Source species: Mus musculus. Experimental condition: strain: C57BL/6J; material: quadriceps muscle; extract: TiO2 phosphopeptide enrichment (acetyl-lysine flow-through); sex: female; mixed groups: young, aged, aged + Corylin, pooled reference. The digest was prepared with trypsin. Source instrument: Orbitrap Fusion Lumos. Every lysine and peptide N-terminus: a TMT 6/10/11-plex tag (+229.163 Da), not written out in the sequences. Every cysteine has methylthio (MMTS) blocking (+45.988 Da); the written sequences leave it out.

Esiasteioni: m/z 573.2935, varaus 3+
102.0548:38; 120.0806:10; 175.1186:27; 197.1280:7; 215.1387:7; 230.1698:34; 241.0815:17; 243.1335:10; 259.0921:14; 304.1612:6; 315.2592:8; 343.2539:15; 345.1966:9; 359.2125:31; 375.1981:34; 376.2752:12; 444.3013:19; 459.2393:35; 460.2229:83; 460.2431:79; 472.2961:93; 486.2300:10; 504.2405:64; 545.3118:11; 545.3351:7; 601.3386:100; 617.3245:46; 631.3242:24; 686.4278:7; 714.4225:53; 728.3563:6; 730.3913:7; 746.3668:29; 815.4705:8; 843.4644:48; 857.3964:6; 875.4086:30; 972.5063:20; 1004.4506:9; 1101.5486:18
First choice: IEELEEEIEAER
Chance of being right: 0.50
Other possibilities: IEELEEELEAER 0.50
The I/L forms fit the peaks equally well.
Observed mass: 1716.859 Da
Peak assignments (best match): {"601.34": "b3", "472.30": "b2", "504.24": "y4", "714.42": "b4", "843.46": "b5", "617.32": "y5", "102.05": "E immonium", "230.17": "whole tag", "375.20": "y3", "875.41": "y7", "746.37": "y6", "175.12": "y1", "972.51": "b6", "444.30": "a2", "1101.55": "b7", "241.08": "internal EE-H2O", "343.25": "b1", "259.09": "internal EE", "243.13": "internal EL", "486.23": "y4-H2O", "1004.45": "y8", "815.47": "a5", "315.26": "a1", "686.43": "a4", "215.14": "internal EL-CO", "728.36": "y6-H2O", "857.40": "y7-H2O", "304.16": "y2"}